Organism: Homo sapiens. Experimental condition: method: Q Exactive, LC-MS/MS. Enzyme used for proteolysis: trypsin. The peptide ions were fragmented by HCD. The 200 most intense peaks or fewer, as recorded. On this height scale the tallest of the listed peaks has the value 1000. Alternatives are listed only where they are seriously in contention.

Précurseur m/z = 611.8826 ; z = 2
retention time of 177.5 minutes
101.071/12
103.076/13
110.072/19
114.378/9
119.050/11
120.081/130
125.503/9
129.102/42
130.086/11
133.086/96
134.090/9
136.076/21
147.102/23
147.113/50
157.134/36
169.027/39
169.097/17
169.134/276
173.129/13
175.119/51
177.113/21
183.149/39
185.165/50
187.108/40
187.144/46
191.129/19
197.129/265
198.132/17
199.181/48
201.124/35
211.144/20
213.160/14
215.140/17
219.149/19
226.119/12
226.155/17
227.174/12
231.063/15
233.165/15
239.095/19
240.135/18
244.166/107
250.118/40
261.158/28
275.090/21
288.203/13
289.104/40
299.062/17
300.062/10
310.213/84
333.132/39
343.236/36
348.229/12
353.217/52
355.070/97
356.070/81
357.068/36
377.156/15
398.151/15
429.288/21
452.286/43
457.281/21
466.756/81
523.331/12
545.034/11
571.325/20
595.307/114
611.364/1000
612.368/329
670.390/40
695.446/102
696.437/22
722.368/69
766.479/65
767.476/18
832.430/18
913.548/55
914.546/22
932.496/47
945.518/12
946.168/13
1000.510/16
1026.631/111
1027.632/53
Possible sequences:
  PVLFAPAAIVPK (secure, 99%)
Modified residues: none | Molecular formula: C61H99N13O13 | Precursor error: +1.7 ppm | Cleavages seen: 7 of 11 | Source protein: Cytochrome P450 4F3 (CYP4F3, Q08477) | Residues: 109-120 | Precursor neutral mass: 1221.751 Da
Labelled peaks: y(1) = 147.113, y(2) = 244.166, y(3) = 343.236, y(7) = 695.446, y(7)(2+) = 348.229, y(8) = 766.479, y(9) = 913.548, y(10) = 1026.631, b(2) = 197.129, b(3) = 310.213, b(4) = 457.281, y(1)-H2O = 129.102, y(1)-NH3 = 130.086, y(2)-H2O = 226.155, a(2) = 169.134, a(4) = 429.288, internal AP = 169.097, internal VL-CO = 185.165, internal VL = 213.160, internal LF-CO = 233.165, internal APA = 240.135, internal LF = 261.158, internal PAAI = 353.217, internal PAAIV = 452.286, imm(F) = 120.081, b(2) 13C = 198.132, y(8) 13C = 767.476, y(9) 13C = 914.546, y(10) 13C = 1027.632